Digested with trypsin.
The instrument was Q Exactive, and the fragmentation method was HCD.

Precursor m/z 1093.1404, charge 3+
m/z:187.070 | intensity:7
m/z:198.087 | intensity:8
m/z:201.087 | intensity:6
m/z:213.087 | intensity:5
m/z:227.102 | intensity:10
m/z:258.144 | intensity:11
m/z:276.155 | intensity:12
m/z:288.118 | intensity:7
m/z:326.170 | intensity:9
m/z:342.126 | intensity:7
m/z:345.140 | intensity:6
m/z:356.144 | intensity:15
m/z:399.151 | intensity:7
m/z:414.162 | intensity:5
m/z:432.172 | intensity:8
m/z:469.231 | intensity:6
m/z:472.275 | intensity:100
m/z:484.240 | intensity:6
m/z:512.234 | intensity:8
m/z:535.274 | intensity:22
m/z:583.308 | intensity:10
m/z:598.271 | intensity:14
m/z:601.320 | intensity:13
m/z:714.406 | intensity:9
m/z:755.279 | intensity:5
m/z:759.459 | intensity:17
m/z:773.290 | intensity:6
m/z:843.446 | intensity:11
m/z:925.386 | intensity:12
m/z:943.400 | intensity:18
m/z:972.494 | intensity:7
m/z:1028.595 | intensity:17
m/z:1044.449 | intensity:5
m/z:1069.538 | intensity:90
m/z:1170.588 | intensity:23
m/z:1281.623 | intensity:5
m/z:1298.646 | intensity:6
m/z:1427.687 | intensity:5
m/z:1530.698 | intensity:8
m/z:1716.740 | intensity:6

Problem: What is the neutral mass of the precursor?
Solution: A neutral mass of 3276.399 Da follows from (m/z − 1.00728) × 3.

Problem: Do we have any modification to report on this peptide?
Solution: Negative.

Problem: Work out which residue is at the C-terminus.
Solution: Lysine, i.e. K.

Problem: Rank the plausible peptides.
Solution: GSAESPDEGITTTEGEGECEQTPEELEPVEK - 99%

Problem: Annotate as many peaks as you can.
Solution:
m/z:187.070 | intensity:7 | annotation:int(EG)
m/z:198.087 | intensity:8 | annotation:b3-H2O
m/z:201.087 | intensity:6 | annotation:int(AE)
m/z:213.087 | intensity:5 | annotation:int(PD)
m/z:227.102 | intensity:10 | annotation:int(PE)
m/z:258.144 | intensity:11 | annotation:y2-H2O
m/z:276.155 | intensity:12 | annotation:y2
m/z:288.118 | intensity:7 | annotation:int(SAE)
m/z:326.170 | intensity:9 | annotation:int(EPV)
m/z:342.126 | intensity:7 | annotation:int(PDE)
m/z:345.140 | intensity:6 | annotation:b4
m/z:356.144 | intensity:15 | annotation:int(PEE)
m/z:399.151 | intensity:7 | annotation:int(PDEG)
m/z:414.162 | intensity:5 | annotation:b5-H2O
m/z:432.172 | intensity:8 | annotation:b5
m/z:469.231 | intensity:6 | annotation:int(PEEL)
m/z:472.275 | intensity:100 | annotation:y4
m/z:484.240 | intensity:6 | annotation:?
m/z:512.234 | intensity:8 | annotation:int(PDEGI)
m/z:535.274 | intensity:22 | annotation:y9++
m/z:583.308 | intensity:10 | annotation:y5-H2O
m/z:598.271 | intensity:14 | annotation:int(PEELE)
m/z:601.320 | intensity:13 | annotation:y5
m/z:714.406 | intensity:9 | annotation:y6
m/z:755.279 | intensity:5 | annotation:b8-H2O
m/z:759.459 | intensity:17 | annotation:?
m/z:773.290 | intensity:6 | annotation:b8
m/z:843.446 | intensity:11 | annotation:y7
m/z:925.386 | intensity:12 | annotation:b10-H2O
m/z:943.400 | intensity:18 | annotation:b10
m/z:972.494 | intensity:7 | annotation:y8
m/z:1028.595 | intensity:17 | annotation:?
m/z:1044.449 | intensity:5 | annotation:b11
m/z:1069.538 | intensity:90 | annotation:y9
m/z:1170.588 | intensity:23 | annotation:y10
m/z:1281.623 | intensity:5 | annotation:y11-NH3
m/z:1298.646 | intensity:6 | annotation:y11
m/z:1427.687 | intensity:5 | annotation:y12
m/z:1530.698 | intensity:8 | annotation:y13
m/z:1716.740 | intensity:6 | annotation:?

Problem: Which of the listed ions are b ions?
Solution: b4, b5, b8, b10 and b11.